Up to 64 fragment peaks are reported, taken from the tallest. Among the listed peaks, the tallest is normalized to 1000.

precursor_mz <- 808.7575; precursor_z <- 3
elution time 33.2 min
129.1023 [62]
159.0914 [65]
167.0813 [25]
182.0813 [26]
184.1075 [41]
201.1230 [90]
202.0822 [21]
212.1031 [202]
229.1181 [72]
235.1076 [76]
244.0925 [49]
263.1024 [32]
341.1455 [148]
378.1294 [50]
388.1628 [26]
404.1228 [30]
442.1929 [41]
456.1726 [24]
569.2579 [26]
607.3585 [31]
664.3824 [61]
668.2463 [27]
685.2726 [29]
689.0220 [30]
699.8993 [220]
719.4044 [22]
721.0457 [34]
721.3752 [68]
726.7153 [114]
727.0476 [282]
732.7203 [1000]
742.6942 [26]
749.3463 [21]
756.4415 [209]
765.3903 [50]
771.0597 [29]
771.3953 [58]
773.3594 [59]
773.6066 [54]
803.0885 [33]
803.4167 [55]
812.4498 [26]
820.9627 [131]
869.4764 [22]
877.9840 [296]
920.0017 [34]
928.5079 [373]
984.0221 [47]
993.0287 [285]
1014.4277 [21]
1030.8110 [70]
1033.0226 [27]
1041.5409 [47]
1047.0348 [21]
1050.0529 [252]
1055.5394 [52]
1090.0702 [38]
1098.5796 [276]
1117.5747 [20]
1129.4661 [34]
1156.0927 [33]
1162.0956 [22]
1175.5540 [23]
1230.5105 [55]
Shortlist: {"LDPNETNEIANANSRQQIRKL": 0.99}
Chemical formula: C100H170N34O36; Calculated monoisotopic mass: 2423.2517 Da; Precursor mass error: -0.4 ppm; Matched intensity: 73%; Source protein: Large ribosomal subunit protein eL19 (RPL19, P84098); Taxon: Homo sapiens; Observed mass: 2423.251 Da; Residues the ladder does not order: A12-L21
Interpreted peaks: 184.11 (internal-PN-CO); 201.12 (a2); 202.08 (internal-NS); 212.10 (internal-PN); 229.12 (b2); 244.09 (internal-NE); 341.15 (internal-PNE); 442.19 (internal-PNET); 456.17 (internal-DPNE); 569.26 (b5); 607.36 (y10^2); 664.38 (y11^2); 699.90 (y12^2); 732.72 (y19^3); 756.44 (y13^2); 771.06 (y20^3); 771.40 (y20^3+i); 803.09 (precursor-NH3^3); 803.42 (precursor-NH3^3+i); 812.45 (y14-NH3^2); 820.96 (y14^2); 869.48 (y15-NH3^2); 877.98 (y15^2); 920.00 (y16-NH3^2); 928.51 (y16^2); 984.02 (y17-H2O^2); 993.03 (y17^2); 1041.54 (y18-NH3^2); 1050.05 (y18^2); 1090.07 (y19-NH3^2); 1098.58 (y19^2); 1156.09 (y20^2)

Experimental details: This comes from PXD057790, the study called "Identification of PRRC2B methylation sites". The sample is from Homo sapiens. Peptides were generated by digestion with chymotrypsin. The instrument in this experiment was Q Exactive; ions were fragmented by HCD.